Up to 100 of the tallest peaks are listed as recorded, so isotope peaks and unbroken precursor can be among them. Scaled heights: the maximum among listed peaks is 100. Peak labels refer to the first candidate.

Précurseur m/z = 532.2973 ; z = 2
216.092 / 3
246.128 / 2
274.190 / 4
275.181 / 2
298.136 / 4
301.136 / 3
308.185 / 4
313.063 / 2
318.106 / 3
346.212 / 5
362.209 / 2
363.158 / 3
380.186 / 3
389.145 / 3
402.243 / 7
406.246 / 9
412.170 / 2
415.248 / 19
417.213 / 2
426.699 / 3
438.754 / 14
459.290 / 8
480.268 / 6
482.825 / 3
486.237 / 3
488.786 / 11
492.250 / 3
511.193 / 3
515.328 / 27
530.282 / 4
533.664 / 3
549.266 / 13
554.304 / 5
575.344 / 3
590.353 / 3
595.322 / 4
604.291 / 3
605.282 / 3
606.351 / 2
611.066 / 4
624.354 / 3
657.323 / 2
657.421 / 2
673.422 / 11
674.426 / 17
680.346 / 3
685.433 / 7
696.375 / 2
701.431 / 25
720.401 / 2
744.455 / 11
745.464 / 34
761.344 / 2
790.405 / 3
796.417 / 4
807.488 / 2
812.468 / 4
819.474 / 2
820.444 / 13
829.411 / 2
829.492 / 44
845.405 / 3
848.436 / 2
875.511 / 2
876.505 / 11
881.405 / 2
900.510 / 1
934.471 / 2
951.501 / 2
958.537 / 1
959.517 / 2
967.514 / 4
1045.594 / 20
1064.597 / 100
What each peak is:
* 274.190 = y2 +VR
* 402.243 = y3 +Q
* 515.328 = y4 +I
* 701.431 = y5 +K(cm)
* 829.492 = y6 +Q
* 415.248 = y6^2+
* 488.786 = y7^2+ +F
* 549.266 = b4
* 790.405 = b6 +IQ
* 812.468 = y6-NH3
* 959.517 = y7-NH3
* 480.268 = y7-NH3^2+
Best hit: SFQK(cm)IQVR [moderate]
Neutral mass: 1062.580 Da

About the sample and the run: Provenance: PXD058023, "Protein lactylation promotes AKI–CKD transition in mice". The origin of the sample is Mus musculus. Digestion: trypsin. Source instrument: timsTOF Pro. The software merged each recognised isotope cluster into one peak at charge 1.